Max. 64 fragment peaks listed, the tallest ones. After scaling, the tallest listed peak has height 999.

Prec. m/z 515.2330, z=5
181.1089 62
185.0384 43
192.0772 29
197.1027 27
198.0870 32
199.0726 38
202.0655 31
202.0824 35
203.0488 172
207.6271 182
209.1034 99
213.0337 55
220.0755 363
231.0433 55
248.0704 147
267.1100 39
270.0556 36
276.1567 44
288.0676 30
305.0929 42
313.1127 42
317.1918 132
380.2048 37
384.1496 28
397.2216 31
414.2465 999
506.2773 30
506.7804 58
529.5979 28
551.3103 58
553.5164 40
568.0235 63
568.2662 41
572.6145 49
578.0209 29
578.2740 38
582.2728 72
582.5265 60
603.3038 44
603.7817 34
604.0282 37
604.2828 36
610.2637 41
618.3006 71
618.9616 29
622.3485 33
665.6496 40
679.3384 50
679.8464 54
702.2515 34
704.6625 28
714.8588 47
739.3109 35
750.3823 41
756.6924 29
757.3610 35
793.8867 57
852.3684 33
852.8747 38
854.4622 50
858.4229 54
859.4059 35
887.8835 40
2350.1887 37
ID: C[+57.0215]SGGTDAAHESAAPERSEHAHPAAR [firm, 99%]
Monoisotopic mass: 2571.1269 Da | Error: +0.7 ppm | Share of listed intensity explained: 64% | Neutral mass: 2571.129 Da | Residues whose order the peaks leave open: C1-S2, G4-D6, P14-E18, A23-R25
Ions assigned:
181.1089 62 internal AH-CO
185.0384 43 ?
192.0772 29 ?
197.1027 27 ?
198.0870 32 ?
199.0726 38 ?
202.0655 31 ?
202.0824 35 internal SGG
203.0488 172 ?
207.6271 182 y4++
209.1034 99 internal AH
213.0337 55 ?
220.0755 363 a2+
231.0433 55 ?
248.0704 147 b2+
267.1100 39 internal HE
270.0556 36 ?
276.1567 44 y5++
288.0676 30 ?
305.0929 42 b3+
313.1127 42 ?
317.1918 132 y3+
380.2048 37 y7++
384.1496 28 ?
397.2216 31 y4-NH3+
414.2465 999 y4+
506.2773 30 ?
506.7804 58 ?
529.5979 28 y15+++
551.3103 58 y5+
553.5164 40 ?
568.0235 63 ?
568.2662 41 ?
572.6145 49 y16+++
578.0209 29 ?
578.2740 38 ?
582.2728 72 ?
582.5265 60 ?
603.3038 44 ?
603.7817 34 ?
604.0282 37 ?
604.2828 36 ?
610.2637 41 ?
618.3006 71 y17+++
618.9616 29 ?
622.3485 33 y6+
665.6496 40 y19+++
679.3384 50 y12++
679.8464 54 y12++ 13C
702.2515 34 b8-H2O+
704.6625 28 ?
714.8588 47 y13++
739.3109 35 ?
750.3823 41 y14++
756.6924 29 y22+++
757.3610 35 ?
793.8867 57 y15++
852.3684 33 ?
852.8747 38 ?
854.4622 50 ?
858.4229 54 y16++
859.4059 35 ?
887.8835 40 ?
2350.1887 37 ?

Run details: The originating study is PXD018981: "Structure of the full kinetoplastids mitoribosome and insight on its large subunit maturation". Organisms in this study: Leishmania tarentolae and Trypanosoma cruzi cruzi. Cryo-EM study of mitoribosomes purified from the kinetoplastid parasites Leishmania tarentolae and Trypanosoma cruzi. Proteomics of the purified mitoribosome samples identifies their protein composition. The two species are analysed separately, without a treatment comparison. Digested with trypsin. Mass spectrometer Q Exactive, fragmentation HCD.